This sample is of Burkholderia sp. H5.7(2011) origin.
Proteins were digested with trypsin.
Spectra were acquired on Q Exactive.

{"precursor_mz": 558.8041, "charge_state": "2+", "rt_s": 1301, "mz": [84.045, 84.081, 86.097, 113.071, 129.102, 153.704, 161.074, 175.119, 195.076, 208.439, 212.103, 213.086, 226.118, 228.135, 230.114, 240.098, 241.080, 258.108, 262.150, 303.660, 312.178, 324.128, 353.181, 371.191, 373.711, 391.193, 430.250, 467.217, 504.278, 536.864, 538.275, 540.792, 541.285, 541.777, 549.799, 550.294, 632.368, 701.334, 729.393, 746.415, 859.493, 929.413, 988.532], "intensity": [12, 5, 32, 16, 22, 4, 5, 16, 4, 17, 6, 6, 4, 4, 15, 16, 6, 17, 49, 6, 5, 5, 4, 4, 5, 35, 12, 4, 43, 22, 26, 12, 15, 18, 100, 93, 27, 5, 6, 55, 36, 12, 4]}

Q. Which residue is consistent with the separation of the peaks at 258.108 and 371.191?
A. Spacing 113.083 -> leucine or isoleucine (L/I), residue mass 113.084.

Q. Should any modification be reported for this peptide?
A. No, there is none to report.

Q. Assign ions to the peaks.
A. 175.119 y1; 262.150 y2; 391.193 y3; 504.278 y4; 632.368 y5; 746.415 y6; 373.711 y6^2; 859.493 y7; 430.250 y7^2; 988.532 y8; 258.108 b2; 371.191 b3; 729.393 y6-NH3; 240.098 b2-H2O; 241.080 b2-NH3; 353.181 b3-H2O; 230.114 a2; 549.799 precursor-H2O^2; 550.294 precursor-NH3^2; 228.135 internal IN; 84.045 imm. E-H2O; 84.081 imm. K-NH3; 86.097 imm. L/I

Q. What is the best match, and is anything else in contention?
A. QEINKIESR
Reliability: firm, 99%

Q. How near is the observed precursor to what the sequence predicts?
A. Error +0.1 ppm vs. calculated m/z 558.8040.

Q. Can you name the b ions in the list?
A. b2 and b3.